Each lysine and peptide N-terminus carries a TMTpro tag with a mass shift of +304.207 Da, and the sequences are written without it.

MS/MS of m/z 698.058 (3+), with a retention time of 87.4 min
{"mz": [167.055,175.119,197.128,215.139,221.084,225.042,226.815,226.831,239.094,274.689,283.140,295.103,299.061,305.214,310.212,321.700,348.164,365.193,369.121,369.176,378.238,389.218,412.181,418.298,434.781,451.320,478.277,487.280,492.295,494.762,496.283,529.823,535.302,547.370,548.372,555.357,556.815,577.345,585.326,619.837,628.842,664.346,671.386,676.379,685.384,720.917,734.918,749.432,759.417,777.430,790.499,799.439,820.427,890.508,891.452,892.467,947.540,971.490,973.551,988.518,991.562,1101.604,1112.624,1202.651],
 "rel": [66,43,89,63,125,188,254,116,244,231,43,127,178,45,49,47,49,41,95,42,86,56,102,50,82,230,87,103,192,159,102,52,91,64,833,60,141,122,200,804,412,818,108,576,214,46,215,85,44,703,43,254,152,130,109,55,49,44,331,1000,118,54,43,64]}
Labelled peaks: 175.12 [y1 +R], 365.19 [y2 +W[+3.9949]], 478.28 [y3 +L], 577.35 [y4 +V], 820.43 [y6 +NE], 988.52 [y8 +PA], 494.76 [y8^2], 1101.60 [y9 +L], 1202.65 [y10 +T], 535.30 [b2 +TE], 664.35 [b3 +E], 777.43 [b4 +L], 890.51 [b5 +L], 991.56 [b6 +T], 348.16 [y2-NH3], 971.49 [y8-NH3], 759.42 [b4-H2O], 973.55 [b6-H2O], 749.43 [a4], 283.14 [int(PAN)], 412.18 [int(PANE)], 305.21 [cleaved tag]
Peptide candidates:
- TEELLTLPANEVLW[+3.9949]R, probable, 90%
Modifications: oxidation to kynurenine on W14; Elemental formula: C88[13C]7H155N21[15N]2O29; Calculated monoisotopic mass: 2091.1537 Da; Matched intensity: 38%; Bonds covered: 11 of 14; Neutral mass: 2091.152 Da

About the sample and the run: The peptides result from digestion with trypsin. The instrument was Orbitrap Fusion Lumos.